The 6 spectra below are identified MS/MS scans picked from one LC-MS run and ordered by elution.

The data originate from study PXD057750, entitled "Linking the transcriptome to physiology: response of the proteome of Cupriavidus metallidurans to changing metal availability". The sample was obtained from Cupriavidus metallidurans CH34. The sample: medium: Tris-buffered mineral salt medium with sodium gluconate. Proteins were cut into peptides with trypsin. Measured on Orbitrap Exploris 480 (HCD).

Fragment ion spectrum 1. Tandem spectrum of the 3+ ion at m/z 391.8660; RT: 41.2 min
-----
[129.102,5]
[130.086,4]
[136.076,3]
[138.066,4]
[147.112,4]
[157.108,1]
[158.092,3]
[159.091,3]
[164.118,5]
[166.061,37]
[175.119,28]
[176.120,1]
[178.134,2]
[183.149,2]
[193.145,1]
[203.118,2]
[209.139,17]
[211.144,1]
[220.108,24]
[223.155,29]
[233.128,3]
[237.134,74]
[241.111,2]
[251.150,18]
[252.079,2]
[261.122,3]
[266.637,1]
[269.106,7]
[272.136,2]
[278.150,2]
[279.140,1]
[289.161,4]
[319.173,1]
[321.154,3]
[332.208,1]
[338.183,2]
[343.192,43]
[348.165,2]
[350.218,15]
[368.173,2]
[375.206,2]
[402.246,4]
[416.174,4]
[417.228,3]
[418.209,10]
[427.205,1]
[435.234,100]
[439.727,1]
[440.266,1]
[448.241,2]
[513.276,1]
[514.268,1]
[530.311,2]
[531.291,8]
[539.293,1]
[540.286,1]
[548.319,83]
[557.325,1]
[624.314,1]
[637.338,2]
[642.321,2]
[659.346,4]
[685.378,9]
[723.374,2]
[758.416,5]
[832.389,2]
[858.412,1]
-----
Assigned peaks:
- 157.11: y1-18
- 158.09: y1-17
- 175.12: y1
- 176.12: y1+i
- 272.14: y2-17
- 289.16: y2
- 402.25: y3
- 416.17: b3
- 439.73: y7-17^2
- 448.24: y7^2
- 513.28: y4-18
- 531.29: y4
- 642.32: y5-17
- 659.35: y5
- 758.42: y6
Rank 1: FMHVQELNR 90%
Taxon: Cupriavidus metallidurans

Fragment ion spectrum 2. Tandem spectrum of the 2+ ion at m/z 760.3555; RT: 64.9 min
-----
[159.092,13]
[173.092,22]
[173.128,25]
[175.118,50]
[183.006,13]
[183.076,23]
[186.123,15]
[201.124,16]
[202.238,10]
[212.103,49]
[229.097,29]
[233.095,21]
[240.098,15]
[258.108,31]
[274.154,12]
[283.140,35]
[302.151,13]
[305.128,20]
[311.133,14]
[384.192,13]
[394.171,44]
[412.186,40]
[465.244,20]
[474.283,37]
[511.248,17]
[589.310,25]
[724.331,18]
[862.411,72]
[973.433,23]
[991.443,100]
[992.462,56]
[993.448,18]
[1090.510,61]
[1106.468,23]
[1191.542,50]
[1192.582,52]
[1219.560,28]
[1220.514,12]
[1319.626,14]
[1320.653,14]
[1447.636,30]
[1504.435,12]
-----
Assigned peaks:
- 159.09: W immonium
- 173.09: a2
- 173.13: internal TV-28
- 175.12: y1
- 183.08: b2-18
- 201.12: internal TV
- 240.10: b3-18
- 258.11: b3
- 311.13: b4-18
- 412.19: b5-18
- 474.28: y3
- 511.25: b6-18
- 589.31: y4
- 862.41: y7
- 973.43: y8-18
- 991.44: y8
- 1090.51: y9
- 1191.54: y10
- 1319.63: y12
Rank 1: EAGATVETGDDWIR 99%
Taxon: Cupriavidus metallidurans

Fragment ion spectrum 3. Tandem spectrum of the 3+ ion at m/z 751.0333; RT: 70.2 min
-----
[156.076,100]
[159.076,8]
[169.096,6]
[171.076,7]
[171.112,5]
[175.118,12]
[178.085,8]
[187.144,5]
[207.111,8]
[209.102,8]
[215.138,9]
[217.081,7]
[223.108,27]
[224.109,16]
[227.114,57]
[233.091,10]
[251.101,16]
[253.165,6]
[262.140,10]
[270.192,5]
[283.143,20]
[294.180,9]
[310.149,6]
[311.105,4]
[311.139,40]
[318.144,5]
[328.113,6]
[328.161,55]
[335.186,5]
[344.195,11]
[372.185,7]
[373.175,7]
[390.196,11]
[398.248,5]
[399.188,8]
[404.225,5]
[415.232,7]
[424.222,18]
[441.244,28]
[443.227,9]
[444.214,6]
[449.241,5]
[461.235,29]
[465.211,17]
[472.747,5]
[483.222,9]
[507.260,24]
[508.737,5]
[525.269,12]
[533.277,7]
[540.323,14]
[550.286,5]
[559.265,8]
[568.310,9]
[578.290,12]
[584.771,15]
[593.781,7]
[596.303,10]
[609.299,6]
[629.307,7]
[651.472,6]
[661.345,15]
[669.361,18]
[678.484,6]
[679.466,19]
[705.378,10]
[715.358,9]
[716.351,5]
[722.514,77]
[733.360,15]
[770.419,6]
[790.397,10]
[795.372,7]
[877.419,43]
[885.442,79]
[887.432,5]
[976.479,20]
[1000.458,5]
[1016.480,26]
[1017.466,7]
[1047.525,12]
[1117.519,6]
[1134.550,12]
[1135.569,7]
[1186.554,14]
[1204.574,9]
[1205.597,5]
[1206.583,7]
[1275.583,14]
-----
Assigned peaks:
- 253.17: b2-17
- 262.14: y2
- 270.19: b2
- 335.19: b6^2
- 372.19: y3-18
- 373.18: y3-17
- 390.20: y3
- 398.25: b3
- 443.23: b8^2
- 444.21: y4-17
- 461.24: y4
- 508.74: b9^2
- 540.32: b5
- 559.27: b10^2
- 593.78: b11-18^2
- 609.30: y12-18^2
- 629.31: b12-18^2
- 661.35: y6
- 669.36: b6
- 770.42: b7
- 790.40: y7
- 877.42: y8
- 885.44: b8
- 887.43: b17-17^2
- 976.48: y9
- 1016.48: b9
- 1047.53: y10
- 1117.52: b10
- 1134.55: y11
- 1186.55: b11-18
- 1204.57: b11
- 1275.58: b12
Rank 1: RIQAAETDMTSAVSESIAQDK 99%
Taxon: Cupriavidus metallidurans

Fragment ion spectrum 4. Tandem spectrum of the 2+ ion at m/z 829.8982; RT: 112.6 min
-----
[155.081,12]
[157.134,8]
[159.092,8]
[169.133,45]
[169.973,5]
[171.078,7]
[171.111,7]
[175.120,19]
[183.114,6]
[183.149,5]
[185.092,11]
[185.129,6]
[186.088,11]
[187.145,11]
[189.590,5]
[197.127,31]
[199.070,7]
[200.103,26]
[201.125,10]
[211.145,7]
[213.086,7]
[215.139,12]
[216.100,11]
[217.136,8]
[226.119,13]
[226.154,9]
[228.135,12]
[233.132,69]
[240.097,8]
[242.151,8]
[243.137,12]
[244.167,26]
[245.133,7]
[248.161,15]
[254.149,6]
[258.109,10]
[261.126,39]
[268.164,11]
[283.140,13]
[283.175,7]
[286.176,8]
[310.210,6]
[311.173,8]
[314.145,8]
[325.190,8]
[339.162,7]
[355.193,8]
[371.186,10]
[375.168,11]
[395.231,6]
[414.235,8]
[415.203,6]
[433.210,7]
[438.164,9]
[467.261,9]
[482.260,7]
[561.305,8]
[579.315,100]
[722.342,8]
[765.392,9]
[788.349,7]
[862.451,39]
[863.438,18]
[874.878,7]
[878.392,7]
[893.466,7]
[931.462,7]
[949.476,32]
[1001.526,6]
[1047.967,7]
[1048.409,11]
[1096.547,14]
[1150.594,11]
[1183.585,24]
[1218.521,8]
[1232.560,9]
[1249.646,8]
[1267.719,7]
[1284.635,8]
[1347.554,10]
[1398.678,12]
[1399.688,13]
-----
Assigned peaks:
- 159.09: W immonium
- 197.13: b2-64
- 233.13: a2
- 248.16: y2
- 261.13: b2
- 311.17: b3-64
- 375.17: b3
- 395.23: y3
- 433.21: internal PSFT
- 482.26: y4
- 561.31: y5-18
- 579.32: y5
- 765.39: y6
- 862.45: y7
- 931.46: y8-18
- 949.48: y8
- 1096.55: y9
- 1183.59: y10
- 1284.64: y11
- 1398.68: y12
- 1399.69: y12+i
Rank 1: M(ox)LNTSFSPWPSFTK 99%
Taxon: Cupriavidus metallidurans

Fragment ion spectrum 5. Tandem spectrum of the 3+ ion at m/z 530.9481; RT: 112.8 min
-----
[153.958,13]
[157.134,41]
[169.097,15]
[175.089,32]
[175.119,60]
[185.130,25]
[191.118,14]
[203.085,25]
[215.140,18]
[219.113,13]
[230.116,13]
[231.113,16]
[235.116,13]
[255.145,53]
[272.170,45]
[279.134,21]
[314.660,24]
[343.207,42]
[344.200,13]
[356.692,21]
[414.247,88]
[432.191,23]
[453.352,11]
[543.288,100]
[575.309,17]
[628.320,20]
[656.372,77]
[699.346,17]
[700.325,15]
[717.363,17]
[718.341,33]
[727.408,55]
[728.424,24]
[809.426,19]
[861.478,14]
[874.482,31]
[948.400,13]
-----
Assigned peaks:
- 157.13: internal AI-28
- 169.10: internal AP
- 175.09: a2
- 175.12: y1
- 185.13: internal AI
- 191.12: internal AF-28
- 203.09: b2
- 215.14: internal IT
- 219.11: internal AF
- 230.12: internal ASA
- 255.15: y2-17
- 272.17: y2
- 343.21: y3
- 414.25: y4
- 432.19: b5
- 543.29: y5
- 628.32: b7-18
- 656.37: y6
- 699.35: b8-18
- 717.36: b8
- 727.41: y7
- 874.48: y8
Rank 1: MASAAITAFALEAAPR 99%
Taxon: Cupriavidus metallidurans

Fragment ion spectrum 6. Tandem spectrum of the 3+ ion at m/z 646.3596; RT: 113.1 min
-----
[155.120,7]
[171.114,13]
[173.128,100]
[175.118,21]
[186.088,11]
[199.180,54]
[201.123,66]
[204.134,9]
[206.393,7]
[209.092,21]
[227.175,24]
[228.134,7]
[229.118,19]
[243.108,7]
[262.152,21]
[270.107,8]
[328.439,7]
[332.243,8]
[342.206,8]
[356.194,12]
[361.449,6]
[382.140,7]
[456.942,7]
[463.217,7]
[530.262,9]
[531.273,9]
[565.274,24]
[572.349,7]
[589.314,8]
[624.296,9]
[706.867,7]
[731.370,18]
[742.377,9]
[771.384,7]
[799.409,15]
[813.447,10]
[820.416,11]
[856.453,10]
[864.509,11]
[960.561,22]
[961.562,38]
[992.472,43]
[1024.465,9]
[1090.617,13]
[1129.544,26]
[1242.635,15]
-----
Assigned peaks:
- 175.12: y1
- 199.18: a2
- 227.18: b2
- 243.11: internal NAG
- 356.19: internal LNAG
- 565.27: y10^2
- 706.87: y13^2
- 742.38: y14^2
- 799.41: y15^2
- 992.47: y9
- 1129.54: y10
- 1242.64: y11
Rank 1: ILLNAGLLHGDC(cam)LTITGR 90%
Taxon: Cupriavidus metallidurans